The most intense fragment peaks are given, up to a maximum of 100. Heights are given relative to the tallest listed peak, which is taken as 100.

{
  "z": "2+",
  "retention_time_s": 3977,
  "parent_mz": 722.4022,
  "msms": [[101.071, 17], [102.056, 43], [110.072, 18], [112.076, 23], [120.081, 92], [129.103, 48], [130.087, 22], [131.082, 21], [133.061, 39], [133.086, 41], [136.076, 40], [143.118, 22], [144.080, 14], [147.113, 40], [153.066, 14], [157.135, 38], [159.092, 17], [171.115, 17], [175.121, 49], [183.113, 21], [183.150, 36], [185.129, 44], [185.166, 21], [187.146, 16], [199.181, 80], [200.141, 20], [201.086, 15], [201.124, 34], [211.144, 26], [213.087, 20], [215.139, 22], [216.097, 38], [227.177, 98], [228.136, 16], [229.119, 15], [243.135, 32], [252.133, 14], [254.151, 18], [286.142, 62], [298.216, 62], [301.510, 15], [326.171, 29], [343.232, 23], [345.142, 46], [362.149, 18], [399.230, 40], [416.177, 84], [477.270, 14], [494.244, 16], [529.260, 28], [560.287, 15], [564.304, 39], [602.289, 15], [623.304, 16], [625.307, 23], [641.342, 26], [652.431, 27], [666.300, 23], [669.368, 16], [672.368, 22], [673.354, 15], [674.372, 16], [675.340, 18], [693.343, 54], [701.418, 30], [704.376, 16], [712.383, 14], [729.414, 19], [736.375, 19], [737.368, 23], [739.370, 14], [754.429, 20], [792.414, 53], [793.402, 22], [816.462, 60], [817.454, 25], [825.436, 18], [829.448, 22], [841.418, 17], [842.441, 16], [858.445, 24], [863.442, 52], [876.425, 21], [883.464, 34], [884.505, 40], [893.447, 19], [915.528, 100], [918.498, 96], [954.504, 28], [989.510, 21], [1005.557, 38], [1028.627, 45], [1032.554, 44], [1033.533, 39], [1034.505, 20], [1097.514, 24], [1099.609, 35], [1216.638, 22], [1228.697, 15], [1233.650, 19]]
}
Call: [Carbamidomethyl]-TGEAIVDAALSALR (confidence 70%) / something unlisted (confidence 30%)
Precursor neutral mass: 1442.790 Da
Marked peaks:
102.056,Imm-E
131.082,a(1)
175.121,y(1)
216.097,b(2)
345.142,b(3)
416.177,b(4)
529.260,b(5)
701.418,y(7)
816.462,y(8)
915.528,y(9)
1028.627,y(10)
1228.697,y(12)

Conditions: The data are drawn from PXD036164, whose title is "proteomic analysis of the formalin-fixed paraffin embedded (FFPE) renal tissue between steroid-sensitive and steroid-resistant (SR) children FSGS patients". The sample comes from Homo sapiens. Proteins were subjected to digestion with trypsin. The spectra come from Q Exactive HF, and fragmentation was by HCD.